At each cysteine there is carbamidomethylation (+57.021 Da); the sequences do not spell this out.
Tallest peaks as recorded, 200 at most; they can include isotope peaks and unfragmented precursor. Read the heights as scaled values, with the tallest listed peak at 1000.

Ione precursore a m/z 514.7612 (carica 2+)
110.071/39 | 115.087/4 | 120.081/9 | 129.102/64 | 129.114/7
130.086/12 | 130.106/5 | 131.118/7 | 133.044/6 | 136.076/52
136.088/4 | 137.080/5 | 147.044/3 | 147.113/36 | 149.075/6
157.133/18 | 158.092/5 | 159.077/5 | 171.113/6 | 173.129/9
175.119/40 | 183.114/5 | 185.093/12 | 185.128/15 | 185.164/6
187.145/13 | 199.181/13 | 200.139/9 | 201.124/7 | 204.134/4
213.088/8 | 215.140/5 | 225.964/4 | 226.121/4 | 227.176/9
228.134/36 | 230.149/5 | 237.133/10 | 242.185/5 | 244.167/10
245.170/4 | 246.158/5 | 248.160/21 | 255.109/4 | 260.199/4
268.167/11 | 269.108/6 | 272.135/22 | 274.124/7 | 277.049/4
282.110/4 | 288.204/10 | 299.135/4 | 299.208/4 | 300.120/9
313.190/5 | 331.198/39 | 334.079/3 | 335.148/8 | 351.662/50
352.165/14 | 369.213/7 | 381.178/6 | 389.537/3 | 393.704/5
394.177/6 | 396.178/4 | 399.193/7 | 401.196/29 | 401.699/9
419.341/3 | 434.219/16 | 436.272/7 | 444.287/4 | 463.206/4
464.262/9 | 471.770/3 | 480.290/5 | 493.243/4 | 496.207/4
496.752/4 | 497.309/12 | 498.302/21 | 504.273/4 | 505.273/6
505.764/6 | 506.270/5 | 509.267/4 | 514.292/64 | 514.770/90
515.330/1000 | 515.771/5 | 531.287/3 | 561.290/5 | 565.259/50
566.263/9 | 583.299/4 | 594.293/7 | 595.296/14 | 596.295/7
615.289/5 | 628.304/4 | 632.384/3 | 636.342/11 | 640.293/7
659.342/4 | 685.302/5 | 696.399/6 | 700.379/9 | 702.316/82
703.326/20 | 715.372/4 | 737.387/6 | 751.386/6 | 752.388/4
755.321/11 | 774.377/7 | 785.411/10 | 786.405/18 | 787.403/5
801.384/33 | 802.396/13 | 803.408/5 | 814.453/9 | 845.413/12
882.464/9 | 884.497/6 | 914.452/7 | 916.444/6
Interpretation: GGIVHMVCR
Posterior probability: 99%
Mods: only the fixed ones; Calculated monoisotopic mass: 1027.5055 Da; Precursor mass error: +2.2 ppm; Intensity explained: 19%; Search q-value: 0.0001; Precursor neutral mass: 1027.508 Da; Order taken from the database: G1-I3
Interpreted peaks:
ion	m/z
y5	702.316
y4	565.259
y5++	351.662
y1	175.119
H immonium	110.071
b3	228.134
y6	801.384
y6++	401.196
y5 iso1	703.326
y3	434.219
b6	595.296
y5++ iso1	352.165
b5	464.262
y4 iso1	566.263
a3	200.139
y6++ iso1	401.699
y2	335.148
b6 iso1	596.295
R immonium	129.114
C(cam) immonium	133.044
y1-NH3	158.092
Probably mixed in: LAADQGLDAR, charge 2, m/z 515.27; its peaks: b2 185.128, y2 246.158, y5 531.287, y7 774.377, y8 845.413, y9 916.444

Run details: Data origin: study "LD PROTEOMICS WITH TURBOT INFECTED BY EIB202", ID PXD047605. The sample was obtained from Scophthalmus maximus. Sample conditions: material: liver lipid droplets; time: 48 hours post-injection; treatment: PBS injection (control). The protease here was trypsin. Mass spectrometer Q Exactive HF, fragmentation HCD.